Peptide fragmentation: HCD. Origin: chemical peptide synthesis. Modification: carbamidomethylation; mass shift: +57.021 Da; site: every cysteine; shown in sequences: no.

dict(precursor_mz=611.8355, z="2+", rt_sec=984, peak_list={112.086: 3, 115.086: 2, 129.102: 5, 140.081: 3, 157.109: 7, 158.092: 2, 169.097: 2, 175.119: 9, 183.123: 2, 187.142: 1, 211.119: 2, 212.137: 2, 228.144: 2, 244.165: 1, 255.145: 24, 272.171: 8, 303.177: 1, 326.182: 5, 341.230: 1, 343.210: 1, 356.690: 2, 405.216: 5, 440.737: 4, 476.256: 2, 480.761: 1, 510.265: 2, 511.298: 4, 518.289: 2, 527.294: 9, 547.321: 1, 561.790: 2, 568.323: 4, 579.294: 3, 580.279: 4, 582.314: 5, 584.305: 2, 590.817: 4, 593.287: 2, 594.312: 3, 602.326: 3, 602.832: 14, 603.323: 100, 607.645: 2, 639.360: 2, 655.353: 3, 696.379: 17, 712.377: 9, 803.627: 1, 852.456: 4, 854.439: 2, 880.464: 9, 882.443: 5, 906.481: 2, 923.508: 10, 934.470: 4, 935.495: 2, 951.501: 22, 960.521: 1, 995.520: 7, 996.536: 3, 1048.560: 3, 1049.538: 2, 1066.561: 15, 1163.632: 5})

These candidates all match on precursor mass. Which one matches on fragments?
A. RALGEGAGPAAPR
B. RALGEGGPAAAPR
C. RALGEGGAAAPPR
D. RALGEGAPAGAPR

Candidate A. b and y ions matched: 23 for A, 18 for B, 18 for C and 19 for D.

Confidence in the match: 0.99
Annotated peaks: immonium R-NH3 (112.086) | y1-H2O (157.109) | y1-NH3 (158.092) | internal PA (169.097) | y1 (175.119) | b2-NH3 (211.119) | b2 (228.144) | y2-NH3 (255.145) | y2 (272.171) | y3-NH3 (326.182) | b3 (341.230) | y3 (343.210) | b8++ (356.690) | b9++ (405.216) | b10++ (440.737) | b11++ (476.256) | b5-NH3 (510.265) | y5 (511.298) | b5 (527.294) | y6 (568.323) | b6 (584.305) | parent-H2O++ (602.832) | parent-NH3++ (603.323) | y7 (639.360) | b7 (655.353) | y8 (696.379) | b8 (712.377) | b10 (880.464) | y10 (882.443) | a11 (923.508) | b11-NH3 (934.470) | b11 (951.501) | y11 (995.520) | b12 (1048.560) | y12-NH3 (1049.538) | y12 (1066.561)